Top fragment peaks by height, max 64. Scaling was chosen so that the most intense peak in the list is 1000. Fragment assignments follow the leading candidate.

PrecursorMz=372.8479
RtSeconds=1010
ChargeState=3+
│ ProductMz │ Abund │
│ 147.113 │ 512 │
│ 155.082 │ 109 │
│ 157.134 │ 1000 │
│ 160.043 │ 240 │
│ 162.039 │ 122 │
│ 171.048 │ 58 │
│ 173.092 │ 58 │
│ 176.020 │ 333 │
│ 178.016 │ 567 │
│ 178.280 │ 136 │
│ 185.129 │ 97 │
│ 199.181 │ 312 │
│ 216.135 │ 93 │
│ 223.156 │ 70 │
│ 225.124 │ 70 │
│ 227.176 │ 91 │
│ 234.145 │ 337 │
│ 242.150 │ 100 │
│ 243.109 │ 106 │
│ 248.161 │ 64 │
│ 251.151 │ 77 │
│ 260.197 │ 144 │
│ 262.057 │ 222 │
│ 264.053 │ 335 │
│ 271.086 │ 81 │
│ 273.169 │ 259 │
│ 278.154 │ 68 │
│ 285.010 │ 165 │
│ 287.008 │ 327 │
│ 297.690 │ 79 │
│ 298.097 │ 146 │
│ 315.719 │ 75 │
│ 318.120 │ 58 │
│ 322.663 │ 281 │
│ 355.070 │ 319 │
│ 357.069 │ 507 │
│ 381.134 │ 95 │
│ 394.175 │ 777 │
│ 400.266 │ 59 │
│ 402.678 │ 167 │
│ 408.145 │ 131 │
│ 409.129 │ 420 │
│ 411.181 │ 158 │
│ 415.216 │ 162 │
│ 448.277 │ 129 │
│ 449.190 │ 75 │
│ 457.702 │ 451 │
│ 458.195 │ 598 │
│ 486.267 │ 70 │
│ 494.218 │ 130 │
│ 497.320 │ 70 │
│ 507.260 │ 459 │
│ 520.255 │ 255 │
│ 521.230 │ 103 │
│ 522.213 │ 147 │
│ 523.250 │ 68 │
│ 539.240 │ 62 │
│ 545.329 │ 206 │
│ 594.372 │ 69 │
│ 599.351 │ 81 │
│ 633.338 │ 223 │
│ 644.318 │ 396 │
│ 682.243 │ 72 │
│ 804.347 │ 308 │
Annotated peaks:
m/z 147.11: y1
m/z 234.15: y2
m/z 394.18: y3
m/z 507.26: y4
m/z 644.32: y5
m/z 322.66: y5++
m/z 804.35: y6
m/z 402.68: y6++
m/z 523.25: y8++
m/z 185.13: b2
m/z 216.14: y2-H2O
m/z 457.70: y7-H2O++
m/z 458.20: y7-NH3++
m/z 157.13: a2
m/z 223.16: int. HI-CO
m/z 242.15: int. LQ
m/z 251.15: int. HI
m/z 298.10: int. C[+57.0215]H
m/z 411.18: int. C[+57.0215]HI
m/z 539.24: int. LQC[+57.0215]H
Best match: ALQC[+57.0215]HIC[+57.0215]SK, probability 99%
Modifications: carbamidomethylation on C4 and carbamidomethylation on C7
Elemental formula: C45H77N15O14S2
Share of listed intensity explained: 45%
Bond coverage: 8 of 8
Organism: Homo sapiens
Neutral mass: 1115.522 Da

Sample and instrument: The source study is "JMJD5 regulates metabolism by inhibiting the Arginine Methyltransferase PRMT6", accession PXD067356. The study's record names Homo sapiens and Mus musculus. Sample details: genotype: JMJD5 wild type. Digestion was done with trypsin. Fragmentation by HCD; spectra measured on Orbitrap Fusion Lumos.